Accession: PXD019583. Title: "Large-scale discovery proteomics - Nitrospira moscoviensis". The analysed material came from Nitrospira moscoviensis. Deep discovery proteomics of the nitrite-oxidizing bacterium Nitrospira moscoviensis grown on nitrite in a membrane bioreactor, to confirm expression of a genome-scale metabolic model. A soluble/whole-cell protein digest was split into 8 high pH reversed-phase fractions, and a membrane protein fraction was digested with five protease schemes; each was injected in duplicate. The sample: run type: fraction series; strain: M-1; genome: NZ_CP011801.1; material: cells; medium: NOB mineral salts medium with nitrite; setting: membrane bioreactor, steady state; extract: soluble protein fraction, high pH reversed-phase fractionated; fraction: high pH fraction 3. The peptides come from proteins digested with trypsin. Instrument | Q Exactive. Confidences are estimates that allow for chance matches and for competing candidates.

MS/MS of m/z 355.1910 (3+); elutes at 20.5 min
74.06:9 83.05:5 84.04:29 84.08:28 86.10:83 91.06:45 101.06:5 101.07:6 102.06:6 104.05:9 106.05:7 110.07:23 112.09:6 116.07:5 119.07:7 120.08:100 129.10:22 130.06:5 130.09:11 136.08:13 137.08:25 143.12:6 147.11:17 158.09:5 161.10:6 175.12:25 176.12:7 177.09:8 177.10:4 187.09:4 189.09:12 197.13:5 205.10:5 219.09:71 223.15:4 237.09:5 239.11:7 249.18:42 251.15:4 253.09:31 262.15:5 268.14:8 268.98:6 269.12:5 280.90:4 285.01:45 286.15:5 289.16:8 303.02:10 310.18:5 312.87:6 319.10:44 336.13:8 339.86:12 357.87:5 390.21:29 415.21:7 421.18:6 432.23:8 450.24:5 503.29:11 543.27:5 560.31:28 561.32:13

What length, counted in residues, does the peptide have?
A total of 8 residues.

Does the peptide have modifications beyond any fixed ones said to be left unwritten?
No, nothing to report.

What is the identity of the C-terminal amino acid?
Arginine, i.e. R.

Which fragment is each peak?
| m/z | ion |
|---|---|
| 175.12 | y1 +R |
| 289.16 | y2 +N |
| 390.21 | y3 +T |
| 503.29 | y4 +L |
| 286.15 | b2 +ER |
| 158.09 | y1-NH3 |
| 268.14 | b2-H2O |
| 269.12 | b2-NH3 |
| 415.21 | b3-H2O |
| 543.27 | b4-H2O |
| 102.06 | a1 |
| 432.23 | int(RFQ) |
| 74.06 | T immonium |
| 84.04 | E-H2O immonium |
| 86.10 | L/I immonium |
| 101.07 | Q immonium |
| 112.09 | R-NH3 immonium |
| 120.08 | F immonium |

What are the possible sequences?
ERFQLTNR (firm)